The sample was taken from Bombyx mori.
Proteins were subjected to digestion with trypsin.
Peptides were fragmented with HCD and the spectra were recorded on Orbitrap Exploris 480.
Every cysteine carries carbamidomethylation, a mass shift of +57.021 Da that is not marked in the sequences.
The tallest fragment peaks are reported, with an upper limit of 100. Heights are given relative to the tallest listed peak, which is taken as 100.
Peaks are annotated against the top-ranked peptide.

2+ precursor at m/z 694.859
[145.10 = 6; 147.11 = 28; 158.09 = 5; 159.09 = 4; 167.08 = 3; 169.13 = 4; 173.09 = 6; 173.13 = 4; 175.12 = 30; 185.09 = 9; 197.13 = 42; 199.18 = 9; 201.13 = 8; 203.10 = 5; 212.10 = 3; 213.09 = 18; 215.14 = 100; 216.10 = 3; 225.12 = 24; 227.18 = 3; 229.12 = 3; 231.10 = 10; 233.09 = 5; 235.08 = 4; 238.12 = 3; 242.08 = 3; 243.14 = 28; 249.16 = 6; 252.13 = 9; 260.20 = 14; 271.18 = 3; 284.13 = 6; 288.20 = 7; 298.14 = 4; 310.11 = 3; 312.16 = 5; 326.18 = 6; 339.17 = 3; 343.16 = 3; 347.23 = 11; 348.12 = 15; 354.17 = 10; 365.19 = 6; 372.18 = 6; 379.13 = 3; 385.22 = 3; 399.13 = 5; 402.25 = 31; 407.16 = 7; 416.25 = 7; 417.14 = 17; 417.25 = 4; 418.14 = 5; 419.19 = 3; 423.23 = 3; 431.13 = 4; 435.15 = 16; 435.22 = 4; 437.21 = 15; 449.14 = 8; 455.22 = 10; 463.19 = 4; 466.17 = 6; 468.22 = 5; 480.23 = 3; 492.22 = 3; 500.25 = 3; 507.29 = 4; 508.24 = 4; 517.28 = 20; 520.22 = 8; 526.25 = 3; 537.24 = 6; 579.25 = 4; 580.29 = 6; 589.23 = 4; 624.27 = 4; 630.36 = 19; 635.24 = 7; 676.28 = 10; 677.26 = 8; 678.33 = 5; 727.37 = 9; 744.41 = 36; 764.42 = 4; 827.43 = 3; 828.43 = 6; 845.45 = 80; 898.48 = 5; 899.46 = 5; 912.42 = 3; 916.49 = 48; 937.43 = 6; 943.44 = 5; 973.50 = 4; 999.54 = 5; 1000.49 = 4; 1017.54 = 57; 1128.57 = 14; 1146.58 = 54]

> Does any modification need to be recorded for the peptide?
Nope.

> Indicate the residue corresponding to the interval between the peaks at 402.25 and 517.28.
Here the gap is 115.03, a match for aspartate (D) with its residue mass of 115.03.

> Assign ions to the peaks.
175.12 y1 | 288.20 y2 | 402.25 y3 | 517.28 y4 | 630.36 y5 | 744.41 y6 | 845.45 y7 | 916.49 y8 | 1017.54 y9 | 1146.58 y10 | 243.14 b2 | 372.18 b3 | 158.09 y1-NH3 | 271.18 y2-NH3 | 385.22 y3-NH3 | 500.25 y4-NH3 | 828.43 y7-NH3 | 898.48 y8-H2O | 899.46 y8-NH3 | 1128.57 y10-H2O | 225.12 b2-H2O | 354.17 b3-H2O | 455.22 b4-H2O | 526.25 b5-H2O | 215.14 a2 | 145.10 int TA-CO | 173.09 int TA | 201.13 int LD-CO | 203.10 int ET-CO | 213.09 int ET-H2O | 216.10 int TN | 229.12 int LD | 231.10 int ET | 343.16 int NLD

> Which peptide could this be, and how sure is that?
1. EIETATNLDNIR, high

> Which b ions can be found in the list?
b2 and b3.

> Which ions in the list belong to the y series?
y1, y2, y3, y4, y5, y6, y7, y8, y9 and y10.

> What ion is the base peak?
At m/z 215.14 the ion is a2, which denotes the first 2 residues (EI), charge 1+, minus CO.